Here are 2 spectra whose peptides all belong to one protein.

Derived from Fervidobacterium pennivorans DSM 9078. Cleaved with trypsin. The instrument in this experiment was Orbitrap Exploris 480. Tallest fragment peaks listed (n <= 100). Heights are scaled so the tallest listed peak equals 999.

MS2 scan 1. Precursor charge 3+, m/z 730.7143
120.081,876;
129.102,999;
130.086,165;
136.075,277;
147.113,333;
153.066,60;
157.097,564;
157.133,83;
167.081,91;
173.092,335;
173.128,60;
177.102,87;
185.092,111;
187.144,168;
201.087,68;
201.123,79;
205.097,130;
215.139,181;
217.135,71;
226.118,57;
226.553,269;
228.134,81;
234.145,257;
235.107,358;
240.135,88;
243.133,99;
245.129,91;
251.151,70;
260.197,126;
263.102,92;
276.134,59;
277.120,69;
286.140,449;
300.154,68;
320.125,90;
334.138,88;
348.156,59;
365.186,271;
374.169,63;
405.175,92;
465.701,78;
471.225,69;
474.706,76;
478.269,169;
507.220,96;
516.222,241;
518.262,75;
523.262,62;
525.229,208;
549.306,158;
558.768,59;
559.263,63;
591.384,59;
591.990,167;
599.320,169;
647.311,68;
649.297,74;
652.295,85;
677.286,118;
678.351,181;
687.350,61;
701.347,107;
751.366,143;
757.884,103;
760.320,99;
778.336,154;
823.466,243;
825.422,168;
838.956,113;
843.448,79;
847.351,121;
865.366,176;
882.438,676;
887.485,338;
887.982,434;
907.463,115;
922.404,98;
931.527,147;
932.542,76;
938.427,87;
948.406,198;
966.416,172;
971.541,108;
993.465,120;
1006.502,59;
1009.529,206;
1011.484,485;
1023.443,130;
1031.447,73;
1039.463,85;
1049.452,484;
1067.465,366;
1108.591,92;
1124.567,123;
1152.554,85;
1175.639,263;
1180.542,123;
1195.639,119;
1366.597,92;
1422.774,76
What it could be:
1) GVEMPPFEKPFPQDAFLIK, 99%
Ions assigned:
  129.10 a2
  120.08 imm(F)
  157.10 b2
  286.14 b3
  887.98 y15++ iso1
  887.49 y15++
  147.11 y1
  1175.64 y10
  599.32 internal-PPFEK
  187.14 y3++
  130.09 y1-NH3
  931.53 y8
  260.20 y2
  838.96 y14++
  334.14 internal-DAF
  471.23 internal-PPFE
  374.17 internal-PFE
  591.38 y5
Probably co-isolated: EFREDTSTTLEGFEALMSK, charge 3, m/z 731.01; its peaks: y2 234.15, b2 277.12, y3 365.19, y4 478.27, y5 549.31, b5 677.29, y6 678.35, b6 778.34, y7 825.42, b7 865.37, y8 882.44, b8 966.42, y9 1011.48, b9 1067.47, y10 1124.57, b10 1180.54

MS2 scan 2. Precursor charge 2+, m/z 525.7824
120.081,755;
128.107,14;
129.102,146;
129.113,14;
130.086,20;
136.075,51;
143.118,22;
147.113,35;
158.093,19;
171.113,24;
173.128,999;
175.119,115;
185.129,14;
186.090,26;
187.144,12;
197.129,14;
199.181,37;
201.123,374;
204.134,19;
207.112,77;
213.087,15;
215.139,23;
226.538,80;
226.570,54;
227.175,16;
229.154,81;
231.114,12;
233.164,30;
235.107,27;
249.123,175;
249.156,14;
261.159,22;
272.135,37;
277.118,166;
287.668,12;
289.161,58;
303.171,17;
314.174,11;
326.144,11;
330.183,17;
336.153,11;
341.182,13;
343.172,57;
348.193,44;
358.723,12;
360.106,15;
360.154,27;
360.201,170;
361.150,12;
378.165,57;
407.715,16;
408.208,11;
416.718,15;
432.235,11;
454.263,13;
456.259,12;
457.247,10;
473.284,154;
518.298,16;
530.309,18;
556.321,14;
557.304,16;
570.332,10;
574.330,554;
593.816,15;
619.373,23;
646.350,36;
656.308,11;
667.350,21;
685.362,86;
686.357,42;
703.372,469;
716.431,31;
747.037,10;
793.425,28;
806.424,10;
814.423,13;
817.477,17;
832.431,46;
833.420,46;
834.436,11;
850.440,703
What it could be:
1) SLFETIANR, 99%
Ions assigned:
  173.13 a2
  120.08 imm(F)
  850.44 y7
  574.33 y5
  703.37 y6
  201.12 b2
  249.12 internal-FE-CO
  360.20 y3
  277.12 internal-FE
  473.28 y4
  175.12 y1
  685.36 y6-H2O
  289.16 y2
  378.17 internal-FET
  343.17 y3-NH3
  833.42 y7-NH3
  832.43 y7-H2O
  348.19 b3
  272.14 y2-NH3
  233.16 internal-LF-CO
  360.15 internal-FET-H2O
  215.14 internal-TI
  261.16 internal-LF
  158.09 y1-NH3
  330.18 b3-H2O
  557.30 y5-NH3
  416.72 y7-H2O++
  185.13 internal-IA
  197.13 internal-TI-H2O
  556.32 y5-H2O
  129.11 imm(R)
  456.26 y4-NH3
  187.14 internal-TI-CO
  287.67 y5++

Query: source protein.
SagB-type dehydrogenase domain protein (Ferpe_1310, H9UCZ4).

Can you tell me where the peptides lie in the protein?
GVEMPPFEKPFPQDAFLIK (39-57), SLFETIANR (70-78).

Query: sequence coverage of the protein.
Residue count: 28 covered of 260 total (11%).